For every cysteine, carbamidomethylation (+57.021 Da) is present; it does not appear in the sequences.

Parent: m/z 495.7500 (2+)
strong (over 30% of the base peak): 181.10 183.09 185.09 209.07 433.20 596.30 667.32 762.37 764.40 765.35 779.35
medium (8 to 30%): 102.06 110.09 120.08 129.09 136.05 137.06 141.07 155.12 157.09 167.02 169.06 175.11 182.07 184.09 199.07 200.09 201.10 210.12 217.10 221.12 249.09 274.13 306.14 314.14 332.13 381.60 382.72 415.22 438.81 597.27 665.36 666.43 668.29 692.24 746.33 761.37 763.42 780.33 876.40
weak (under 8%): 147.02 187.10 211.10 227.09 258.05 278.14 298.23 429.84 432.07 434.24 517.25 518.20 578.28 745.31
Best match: EPPAYTFR[Label:13C(6)15N(4)]
Conf.: secure, 99%
Theoretical neutral mass: 989.4846 Da
Mass error: +0.9 ppm
Share of listed intensity explained: 48%
Bond coverage: 6 of 7
Measured neutral mass: 989.485 Da
Residues the ladder does not order: E1-P2
Peak annotations: y6 (764.40), y5 (667.32), y4 (596.30), b2-H2O (209.07), y6 M+1 (765.35), y1 (185.09), y3 (433.20), immonium Y (136.05), a2 (199.07), b3-H2O (306.14), immonium F (120.08), y2 (332.13), y6++ (382.72), y5 M+1 (668.29), y2-H2O (314.14), y6-H2O (746.33), y4 M+1 (597.27), y3-H2O (415.22), a1 (102.06), y1-H2O (167.02), y3 M+1 (434.24), b2 (227.09), y4-H2O (578.28)

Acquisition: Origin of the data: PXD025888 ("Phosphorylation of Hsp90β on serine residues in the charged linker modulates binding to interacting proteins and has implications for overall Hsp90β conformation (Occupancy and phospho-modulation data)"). Sample species: Homo sapiens. Instrument for these spectra: Orbitrap Fusion. Fragment tolerance: 0.5 m/z.